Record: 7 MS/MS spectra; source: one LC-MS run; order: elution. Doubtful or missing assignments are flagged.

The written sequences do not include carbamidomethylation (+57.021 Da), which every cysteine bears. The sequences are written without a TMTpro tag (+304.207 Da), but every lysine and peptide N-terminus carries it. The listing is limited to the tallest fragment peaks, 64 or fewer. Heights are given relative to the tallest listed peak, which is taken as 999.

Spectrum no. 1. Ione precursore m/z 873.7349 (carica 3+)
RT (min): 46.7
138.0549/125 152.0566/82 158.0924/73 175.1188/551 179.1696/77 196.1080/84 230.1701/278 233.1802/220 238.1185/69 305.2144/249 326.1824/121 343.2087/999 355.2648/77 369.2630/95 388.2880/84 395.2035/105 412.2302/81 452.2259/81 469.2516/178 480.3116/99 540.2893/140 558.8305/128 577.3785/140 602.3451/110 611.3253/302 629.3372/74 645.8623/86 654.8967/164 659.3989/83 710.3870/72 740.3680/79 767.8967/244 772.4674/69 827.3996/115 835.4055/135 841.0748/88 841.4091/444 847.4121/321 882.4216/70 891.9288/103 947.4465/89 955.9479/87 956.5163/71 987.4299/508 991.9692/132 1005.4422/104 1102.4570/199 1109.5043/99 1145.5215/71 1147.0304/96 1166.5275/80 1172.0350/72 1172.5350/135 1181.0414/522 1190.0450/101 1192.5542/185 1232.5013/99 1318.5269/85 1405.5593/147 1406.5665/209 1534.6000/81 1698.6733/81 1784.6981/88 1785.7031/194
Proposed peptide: KSYESSEDCSEAAGS(ph)PAR [99%]
Formula: C92[13C]14H170N25[15N]4O43PS | Error: +0.5 ppm
Identified fragments: [(175.1188, "y1 +R"), (343.2087, "y3 +PA"), (369.2630, "b1^2 +K"), (558.8305, "b4^2 +SYE"), (602.3451, "b5^2 +S"), (645.8623, "b6^2 +S"), (710.3870, "b7^2 +E"), (767.8967, "b8^2 +D"), (955.9479, "b11^2 +CSE"), (158.0924, "y1-NH3"), (326.1824, "y3-NH3"), (412.2302, "y4-H3PO4"), (469.2516, "y5-H3PO4"), (540.2893, "y6-H3PO4"), (611.3253, "y7-H3PO4"), (740.3680, "y8-H3PO4"), (827.3996, "y9-H3PO4"), (987.4299, "y10-H3PO4"), (1102.4570, "y11-H3PO4"), (1318.5269, "y13-H3PO4"), (1405.5593, "y14-H3PO4"), (1534.6000, "y15-H3PO4"), (1784.6981, "y17-H3PO4"), (882.4216, "b10-H2O^2"), (841.0748, "precursor-H3PO4^3"), (305.2144, "whole tag"), (1406.5665, "y14-H3PO4 iso1")]

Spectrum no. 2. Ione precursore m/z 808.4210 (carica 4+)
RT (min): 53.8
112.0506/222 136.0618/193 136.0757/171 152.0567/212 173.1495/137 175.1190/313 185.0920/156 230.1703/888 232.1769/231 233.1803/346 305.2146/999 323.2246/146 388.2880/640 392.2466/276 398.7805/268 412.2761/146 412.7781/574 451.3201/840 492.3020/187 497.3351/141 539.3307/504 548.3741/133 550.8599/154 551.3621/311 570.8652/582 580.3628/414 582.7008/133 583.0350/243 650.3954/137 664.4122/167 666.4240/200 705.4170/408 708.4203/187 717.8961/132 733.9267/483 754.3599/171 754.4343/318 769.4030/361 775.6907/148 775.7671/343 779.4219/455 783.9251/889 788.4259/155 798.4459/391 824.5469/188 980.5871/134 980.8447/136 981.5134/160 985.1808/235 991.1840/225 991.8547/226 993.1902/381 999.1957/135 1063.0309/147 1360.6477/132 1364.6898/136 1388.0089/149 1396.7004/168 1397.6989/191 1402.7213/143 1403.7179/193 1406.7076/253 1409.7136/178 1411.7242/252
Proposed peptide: SKPSS(ph)SEEDEGPGDKQEK [65%] or SKPS(ph)SSEEDEGPGDKQEK [30%] or SKPSSS(ph)EEDEGPGDKQEK [5%]
The doubt is over which residue is modified.
Identified fragments (first sequence): [(451.3201, "y1 +K"), (580.3628, "y2 +E"), (708.4203, "y3 +Q"), (570.8652, "y4^2 +K"), (705.4170, "y7^2 +PGD"), (733.9267, "y8^2 +G"), (798.4459, "y9^2 +E"), (392.2466, "b1 +S"), (824.5469, "b2 +K"), (412.7781, "b2^2"), (1063.0309, "y14-H3PO4^2"), (539.3307, "b5-H3PO4^2"), (769.4030, "b9-H3PO4^2"), (783.9251, "precursor-H3PO4^4"), (305.2146, "whole tag")]

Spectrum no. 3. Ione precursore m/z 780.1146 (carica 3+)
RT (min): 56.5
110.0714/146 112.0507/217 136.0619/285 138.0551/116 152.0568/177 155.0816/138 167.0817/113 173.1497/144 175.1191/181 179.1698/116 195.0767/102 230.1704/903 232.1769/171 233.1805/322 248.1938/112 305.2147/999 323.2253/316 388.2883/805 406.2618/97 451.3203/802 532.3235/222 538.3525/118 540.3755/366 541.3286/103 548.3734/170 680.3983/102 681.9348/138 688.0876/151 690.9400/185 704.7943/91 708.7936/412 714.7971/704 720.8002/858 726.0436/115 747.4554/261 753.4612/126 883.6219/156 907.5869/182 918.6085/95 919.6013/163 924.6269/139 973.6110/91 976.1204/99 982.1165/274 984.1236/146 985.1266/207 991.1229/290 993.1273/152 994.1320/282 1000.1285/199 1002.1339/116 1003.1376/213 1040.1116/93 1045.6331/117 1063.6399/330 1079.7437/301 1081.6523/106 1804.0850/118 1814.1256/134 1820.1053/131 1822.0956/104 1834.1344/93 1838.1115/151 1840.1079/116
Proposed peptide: TKS(ph)SS(ph)PVKK [60%] or TKSS(ph)S(ph)PVKK [15%] or TKS(ph)S(ph)SPVKK [10%]
The doubt is over which residue is modified.
Identified fragments (first sequence): [(451.3203, "y1 +K"), (883.6219, "y2 +K"), (1079.7437, "y4 +PV"), (540.3755, "y4^2"), (406.2618, "b1 +T"), (907.5869, "b3-H3PO4"), (747.4554, "precursor-H3PO4^3"), (305.2147, "whole tag")]

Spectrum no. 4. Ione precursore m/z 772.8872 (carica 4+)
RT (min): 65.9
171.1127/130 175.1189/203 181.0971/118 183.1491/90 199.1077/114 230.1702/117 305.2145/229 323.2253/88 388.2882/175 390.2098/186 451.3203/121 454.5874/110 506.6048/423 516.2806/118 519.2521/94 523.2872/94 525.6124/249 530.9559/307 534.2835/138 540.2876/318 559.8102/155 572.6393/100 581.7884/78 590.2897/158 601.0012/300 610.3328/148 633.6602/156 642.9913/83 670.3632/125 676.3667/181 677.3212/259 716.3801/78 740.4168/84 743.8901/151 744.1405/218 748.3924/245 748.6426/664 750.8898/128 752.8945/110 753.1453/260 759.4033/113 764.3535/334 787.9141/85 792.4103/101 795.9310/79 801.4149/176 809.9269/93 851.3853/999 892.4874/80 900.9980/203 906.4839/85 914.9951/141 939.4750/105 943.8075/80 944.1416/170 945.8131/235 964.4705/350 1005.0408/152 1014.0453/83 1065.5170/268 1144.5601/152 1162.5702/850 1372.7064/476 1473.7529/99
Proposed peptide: LREQGTESRSS(ph)TPLPTISSSAENTR [40%] or LREQGTESRS(ph)STPLPTISSSAENTR [25%] or LREQGTES(ph)RSSTPLPTISSSAENTR [25%] or LREQGT(ph)ESRSSTPLPTISSSAENTR [5%]
The doubt is over which residue is modified.
Identified fragments (first sequence): [(175.1189, "y1 +R"), (390.2098, "y3 +NT"), (519.2521, "y4 +E"), (590.2897, "y5 +A"), (677.3212, "y6 +S"), (764.3535, "y7 +S"), (851.3853, "y8 +S"), (964.4705, "y9 +I"), (1065.5170, "y10 +T"), (1162.5702, "y11 +P"), (581.7884, "y11^2"), (1372.7064, "y13 +PL"), (1473.7529, "y14 +T"), (559.8102, "b7^2"), (454.5874, "b9^3 +SR"), (642.9913, "b14^3"), (1144.5601, "y11-H2O"), (716.3801, "b10-NH3^2"), (759.4033, "b11-H3PO4^2"), (809.9269, "b12-H3PO4^2"), (914.9951, "b14-H3PO4^2"), (1014.0453, "b16-H3PO4^2"), (748.3924, "precursor-H3PO4^4"), (171.1127, "int. TP-CO"), (181.0971, "int. TP-H2O"), (199.1077, "int. TP"), (305.2145, "whole tag"), (748.6426, "precursor-H3PO4^4 iso1")]

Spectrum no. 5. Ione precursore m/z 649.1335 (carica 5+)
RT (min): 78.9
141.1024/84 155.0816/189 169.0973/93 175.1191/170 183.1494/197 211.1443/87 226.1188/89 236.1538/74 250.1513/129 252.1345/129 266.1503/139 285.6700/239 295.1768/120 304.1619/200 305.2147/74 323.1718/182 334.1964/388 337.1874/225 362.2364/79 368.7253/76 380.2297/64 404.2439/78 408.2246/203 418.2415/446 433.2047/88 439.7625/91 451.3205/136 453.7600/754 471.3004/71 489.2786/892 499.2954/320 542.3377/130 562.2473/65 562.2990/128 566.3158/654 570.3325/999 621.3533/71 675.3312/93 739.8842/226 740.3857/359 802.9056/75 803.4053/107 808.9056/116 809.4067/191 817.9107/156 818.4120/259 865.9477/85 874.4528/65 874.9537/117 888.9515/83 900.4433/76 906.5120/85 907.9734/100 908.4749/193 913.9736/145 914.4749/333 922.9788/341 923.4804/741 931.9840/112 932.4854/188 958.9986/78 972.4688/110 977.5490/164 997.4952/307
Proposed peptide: GHAPPAAAPGPAPLSS(ph)PVREPPQLEEER [80%] or GHAPPAAAPGPAPLS(ph)SPVREPPQLEEER [15%]
The doubt is over which residue is modified.
Identified fragments (first sequence): [(175.1191, "y1 +R"), (304.1619, "y2 +E"), (433.2047, "y3 +E"), (562.2473, "y4 +E"), (675.3312, "y5 +L"), (900.4433, "y7 +PQ"), (997.4952, "y8 +P"), (739.8842, "y12^2"), (362.2364, "b1 +G"), (499.2954, "b2 +H"), (250.1513, "b2^2"), (570.3325, "b3 +A"), (285.6700, "b3^2"), (334.1964, "b4^2 +P"), (418.2415, "b6^2 +PA"), (906.5120, "b7 +A"), (453.7600, "b7^2"), (977.5490, "b8 +A"), (489.2786, "b8^2"), (566.3158, "b10^2 +PG"), (817.9107, "y14-H3PO4^2"), (874.4528, "y15-H3PO4^2"), (922.9788, "y16-H3PO4^2"), (471.3004, "a2"), (542.3377, "a3"), (141.1024, "int. AP-CO"), (155.0816, "int. PG"), (169.0973, "int. AP"), (183.1494, "int. PL-CO"), (211.1443, "int. PL"), (226.1188, "int. PQ"), (252.1345, "int. PGP"), (266.1503, "int. APP"), (323.1718, "int. PPQ"), (337.1874, "int. APPA"), (408.2246, "int. PPAAA"), (305.2147, "whole tag"), (740.3857, "y12^2 iso1"), (818.4120, "y14-H3PO4^2 iso1"), (874.9537, "y15-H3PO4^2 iso1"), (923.4804, "y16-H3PO4^2 iso1")]

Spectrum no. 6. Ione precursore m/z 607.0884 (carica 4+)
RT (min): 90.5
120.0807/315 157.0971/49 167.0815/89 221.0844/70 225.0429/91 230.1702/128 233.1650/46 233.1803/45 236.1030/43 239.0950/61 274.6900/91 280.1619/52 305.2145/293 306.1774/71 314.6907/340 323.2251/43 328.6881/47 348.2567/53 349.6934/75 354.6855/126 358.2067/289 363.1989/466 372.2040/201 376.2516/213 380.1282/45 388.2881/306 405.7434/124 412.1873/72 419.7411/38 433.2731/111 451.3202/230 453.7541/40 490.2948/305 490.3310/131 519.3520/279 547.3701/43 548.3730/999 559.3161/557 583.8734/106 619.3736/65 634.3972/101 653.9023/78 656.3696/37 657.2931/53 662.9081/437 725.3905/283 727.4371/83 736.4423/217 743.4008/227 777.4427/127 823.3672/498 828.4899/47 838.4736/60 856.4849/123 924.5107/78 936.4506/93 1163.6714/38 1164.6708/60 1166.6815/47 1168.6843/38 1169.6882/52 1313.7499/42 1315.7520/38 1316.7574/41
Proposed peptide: ANS(ph)PSLFGTEGKPK [99%]
Formula: C87[13C]21H177N20[15N]6O33P | Error: +0.4 ppm
Identified fragments: [(451.3202, "y1 +K"), (548.3730, "y2 +P"), (274.6900, "y2^2"), (519.3520, "y4^2 +GK"), (583.8734, "y5^2 +E"), (634.3972, "y6^2 +T"), (662.9081, "y7^2 +G"), (736.4423, "y8^2 +F"), (376.2516, "b1 +A"), (490.2948, "b2 +N"), (657.2931, "b3 +S(ph)"), (653.9023, "y7-H2O^2"), (727.4371, "y8-H2O^2"), (559.3161, "b3-H3PO4"), (656.3696, "b4-H3PO4"), (743.4008, "b5-H3PO4"), (823.3672, "b5-H2O"), (856.4849, "b6-H3PO4"), (936.4506, "b6-H2O"), (348.2567, "a1"), (490.3310, "int. GK"), (619.3736, "int. EGK"), (120.0807, "Imm-F"), (305.2145, "whole tag")]

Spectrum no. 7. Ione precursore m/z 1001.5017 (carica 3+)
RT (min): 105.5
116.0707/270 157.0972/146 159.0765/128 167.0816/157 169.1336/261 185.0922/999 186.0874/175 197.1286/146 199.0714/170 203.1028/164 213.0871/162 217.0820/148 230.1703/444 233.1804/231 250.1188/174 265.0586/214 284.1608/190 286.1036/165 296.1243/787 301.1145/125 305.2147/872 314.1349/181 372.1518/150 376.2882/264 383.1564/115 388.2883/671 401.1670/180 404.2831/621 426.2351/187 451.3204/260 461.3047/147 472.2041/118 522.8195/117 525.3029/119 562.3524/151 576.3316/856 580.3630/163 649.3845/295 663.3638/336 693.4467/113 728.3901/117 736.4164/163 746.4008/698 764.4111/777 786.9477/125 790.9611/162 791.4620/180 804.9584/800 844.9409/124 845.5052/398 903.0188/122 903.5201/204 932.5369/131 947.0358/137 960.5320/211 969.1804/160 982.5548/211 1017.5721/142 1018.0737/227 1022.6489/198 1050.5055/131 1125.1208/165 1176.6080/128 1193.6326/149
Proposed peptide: VGDSTPVSEKPVSAAVDANASES(ph)P [65%] or VGDSTPVSEKPVSAAVDANAS(ph)ESP [35%]
The doubt is over which residue is modified.
Identified fragments (first sequence): [(116.0707, "y1 +P"), (404.2831, "b1 +V"), (461.3047, "b2 +G"), (576.3316, "b3 +D"), (663.3638, "b4 +S"), (764.4111, "b5 +T"), (960.5320, "b7 +PV"), (1176.6080, "b9 +SE"), (804.9584, "b10^2 +K"), (903.0188, "b12^2 +PV"), (1017.5721, "b15^2 +SAA"), (185.0922, "y2-H3PO4"), (265.0586, "y2-H2O"), (314.1349, "y3-H3PO4"), (401.1670, "y4-H3PO4"), (472.2041, "y5-H3PO4"), (746.4008, "b5-H2O"), (376.2882, "a1"), (736.4164, "a5"), (932.5369, "a7"), (159.0765, "int. SA"), (169.1336, "int. PV-CO"), (186.0874, "int. AN"), (197.1286, "int. PV"), (199.0714, "int. SE-H2O"), (217.0820, "int. SE"), (284.1608, "int. PVS"), (301.1145, "int. DAN"), (372.1518, "int. DANA"), (426.2351, "int. PVSAA"), (525.3029, "int. PVSAAV"), (562.3524, "int. EK"), (649.3845, "int. SEK"), (845.5052, "int. PVSEK"), (305.2147, "whole tag"), (903.5201, "b12^2 iso1"), (1018.0737, "b15^2 iso1")]

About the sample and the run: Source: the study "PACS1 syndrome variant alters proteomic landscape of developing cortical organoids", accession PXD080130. Taxonomy: Homo sapiens. Experimental condition: material: cortical organoids. Protease used: trypsin. Spectra were acquired by HCD fragmentation; the instrument was Orbitrap Fusion Lumos.